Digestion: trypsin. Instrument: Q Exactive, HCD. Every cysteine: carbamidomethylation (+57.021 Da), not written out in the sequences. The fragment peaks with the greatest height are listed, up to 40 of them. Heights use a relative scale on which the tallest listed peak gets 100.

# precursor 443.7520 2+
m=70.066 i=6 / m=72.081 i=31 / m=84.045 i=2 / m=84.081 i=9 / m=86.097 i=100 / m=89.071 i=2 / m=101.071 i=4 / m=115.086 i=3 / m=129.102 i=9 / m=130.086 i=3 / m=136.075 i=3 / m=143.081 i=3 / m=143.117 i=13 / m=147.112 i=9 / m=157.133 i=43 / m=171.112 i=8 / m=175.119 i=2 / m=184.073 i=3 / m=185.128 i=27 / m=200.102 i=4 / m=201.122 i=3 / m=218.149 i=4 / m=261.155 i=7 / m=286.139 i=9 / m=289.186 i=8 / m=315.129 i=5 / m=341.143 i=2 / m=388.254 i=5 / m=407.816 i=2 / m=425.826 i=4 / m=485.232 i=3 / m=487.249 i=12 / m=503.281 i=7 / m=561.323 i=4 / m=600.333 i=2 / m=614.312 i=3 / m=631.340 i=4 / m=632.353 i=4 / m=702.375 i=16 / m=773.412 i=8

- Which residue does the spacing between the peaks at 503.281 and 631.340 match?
  Spacing 128.059 -> glutamine (Q), residue mass 128.059.

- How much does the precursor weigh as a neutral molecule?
  885.489 Da, from (m/z − 1.00728) × 2.

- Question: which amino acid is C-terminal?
  K (lysine).

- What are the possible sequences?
  LAAQDVAAK [very high]

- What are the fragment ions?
  72.08 V immonium, 84.05 Q-NH3 immonium, 84.08 K-NH3 immonium, 86.10 L/I immonium, 101.07 Q immonium, 115.09 int AA-CO, 129.10 y1-H2O, 130.09 y1-NH3, 143.08 int AA, 143.12 int VA-CO, 147.11 y1, 157.13 a2, 171.11 int VA, 185.13 b2, 200.10 int AQ, 201.12 y2-NH3, 218.15 y2, 286.14 int DVA, 289.19 y3, 315.13 int AQD, 388.25 y4, 503.28 y5, 614.31 y6-NH3, 631.34 y6, 702.38 y7, 773.41 y8

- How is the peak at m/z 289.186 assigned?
  Peak at m/z 289.186, assigned y3: the last 3 residues (AAK), charge 1+.

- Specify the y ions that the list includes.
  y1, y2, y3, y4, y5, y6, y7 and y8.

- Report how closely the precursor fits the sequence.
  The calculated value is m/z 443.7533, and the resulting error is -2.9 ppm.